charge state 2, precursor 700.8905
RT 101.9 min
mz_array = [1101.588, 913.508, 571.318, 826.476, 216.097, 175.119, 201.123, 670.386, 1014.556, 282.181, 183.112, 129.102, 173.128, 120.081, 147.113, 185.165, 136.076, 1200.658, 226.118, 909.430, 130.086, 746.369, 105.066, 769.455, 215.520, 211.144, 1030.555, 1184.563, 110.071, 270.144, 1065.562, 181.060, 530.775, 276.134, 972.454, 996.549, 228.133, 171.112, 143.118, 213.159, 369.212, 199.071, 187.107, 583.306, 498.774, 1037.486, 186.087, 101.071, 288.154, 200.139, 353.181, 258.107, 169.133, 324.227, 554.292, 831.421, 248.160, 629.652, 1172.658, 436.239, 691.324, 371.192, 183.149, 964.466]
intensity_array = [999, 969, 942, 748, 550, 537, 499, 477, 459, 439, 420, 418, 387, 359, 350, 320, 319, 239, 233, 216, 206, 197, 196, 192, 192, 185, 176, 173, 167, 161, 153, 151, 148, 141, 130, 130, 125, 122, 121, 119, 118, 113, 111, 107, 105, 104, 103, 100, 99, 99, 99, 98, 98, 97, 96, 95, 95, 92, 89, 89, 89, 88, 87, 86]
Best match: VTVSTSGVVPALDR [99%]
Modified residues: none
Chemical formula: C60H105N17O21
Mass error: -0.5 ppm
Share of listed intensity explained: 53%
Bond coverage: 9 of 13
Neutral mass: 1399.766 Da
Order not fixed by the main ion series: V1-T2, P10-D13
Peak labels:
173.128: a2
175.119: y1
183.112: b2-H2O
187.107: int(VS)
201.123: b2
270.144: int(TVS-H2O)
282.181: b3-H2O
288.154: int(TVS)
369.212: b4-H2O
498.774: y10-H2O^2
554.292: y5-NH3
571.318: y5
670.386: y6
769.455: y7
826.476: y8
913.508: y9
996.549: y10-H2O
1014.556: y10
1101.588: y11
1200.658: y12

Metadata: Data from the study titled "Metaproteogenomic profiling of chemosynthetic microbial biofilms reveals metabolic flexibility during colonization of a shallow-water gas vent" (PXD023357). Sample details: organism: microbial mat metagenome (Epsilon- and Gammaproteobacteria); material: filamentous microbial biofilm; setting: shallow-water marine gas vent, about 3 m depth; extract: total protein, Laemmli buffer and urea, in-gel trypsin digest; method: label-free nanoLC-MS/MS, C18, Q Exactive HF, data-dependent acquisition. The protease here was trypsin.